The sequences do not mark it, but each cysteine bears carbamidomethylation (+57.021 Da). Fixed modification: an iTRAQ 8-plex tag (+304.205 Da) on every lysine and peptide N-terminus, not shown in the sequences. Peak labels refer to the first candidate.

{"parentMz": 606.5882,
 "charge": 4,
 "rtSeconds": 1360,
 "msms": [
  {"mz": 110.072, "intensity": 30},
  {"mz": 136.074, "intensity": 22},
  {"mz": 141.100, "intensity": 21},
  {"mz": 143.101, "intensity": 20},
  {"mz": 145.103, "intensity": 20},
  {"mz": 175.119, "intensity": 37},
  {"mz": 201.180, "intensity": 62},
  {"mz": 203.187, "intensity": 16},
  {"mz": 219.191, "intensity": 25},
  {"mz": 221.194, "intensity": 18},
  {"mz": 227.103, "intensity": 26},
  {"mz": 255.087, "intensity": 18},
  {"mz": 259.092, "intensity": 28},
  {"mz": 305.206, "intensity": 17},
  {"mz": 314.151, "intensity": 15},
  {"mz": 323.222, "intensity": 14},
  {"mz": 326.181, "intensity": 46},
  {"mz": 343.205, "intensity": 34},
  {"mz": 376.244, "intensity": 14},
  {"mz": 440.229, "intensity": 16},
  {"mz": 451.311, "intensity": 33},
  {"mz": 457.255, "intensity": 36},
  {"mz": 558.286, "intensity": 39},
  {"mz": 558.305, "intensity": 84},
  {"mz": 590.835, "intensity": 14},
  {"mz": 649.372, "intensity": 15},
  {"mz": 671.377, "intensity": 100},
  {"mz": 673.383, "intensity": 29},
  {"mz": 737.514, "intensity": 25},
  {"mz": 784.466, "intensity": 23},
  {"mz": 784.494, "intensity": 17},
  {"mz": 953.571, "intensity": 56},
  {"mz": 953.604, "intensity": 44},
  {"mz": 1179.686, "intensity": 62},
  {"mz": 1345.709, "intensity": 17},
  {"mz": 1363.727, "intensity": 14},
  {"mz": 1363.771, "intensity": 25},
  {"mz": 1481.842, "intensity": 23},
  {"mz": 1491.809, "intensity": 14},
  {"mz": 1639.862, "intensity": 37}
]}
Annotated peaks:
| m/z | ion |
|---|---|
| 175.119 | y(1) |
| 227.103 | int. EP |
| 326.181 | y(3)-NH3 |
| 343.205 | y(3) |
| 440.229 | y(4)-NH3 |
| 457.255 | y(4) |
| 558.305 | y(5) |
| 671.377 | y(6) |
| 673.383 | b(7)-H2O++ |
| 737.514 | b(1) |
| 784.466 | y(7) |
| 953.571 | b(3) |
| 1179.686 | b(5) |
| 1363.771 | b(7) |
| 1639.862 | b(9) |
Sequence: KSEPEPSFEILTNPAR, 99%
Theoretical neutral mass: 2422.3317 Da
Explained intensity: 53%
Measured neutral mass: 2422.324 Da

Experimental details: Material from Arachis hypogaea was analysed. Sample details: run type: fraction series; material: shell; extract: high-pH reversed-phase peptide fraction; itraq channels: mixed treatment conditions. Proteolysis: trypsin. The instrument was TripleTOF 5600.